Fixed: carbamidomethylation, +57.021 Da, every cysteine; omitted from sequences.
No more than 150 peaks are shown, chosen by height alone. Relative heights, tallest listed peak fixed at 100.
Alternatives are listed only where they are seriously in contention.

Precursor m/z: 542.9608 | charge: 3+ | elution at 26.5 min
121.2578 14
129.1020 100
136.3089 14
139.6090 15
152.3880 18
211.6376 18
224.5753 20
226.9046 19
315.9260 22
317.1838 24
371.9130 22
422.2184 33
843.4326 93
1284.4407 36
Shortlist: {"KGHVSFKPSLDQQR": "60%", "anything else": "40%"}
Observed mass: 1625.861 Da
Peak identities:
  422.2184 y7++
  843.4326 y7

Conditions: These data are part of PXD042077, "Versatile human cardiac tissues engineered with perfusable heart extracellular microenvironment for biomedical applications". Sample: Sus scrofa domesticus. Experimental condition: material: decellularized heart extracellular matrix hydrogel. Protease used: trypsin. The measurements used Q Exactive HF as the mass spectrometer and HCD for fragmentation.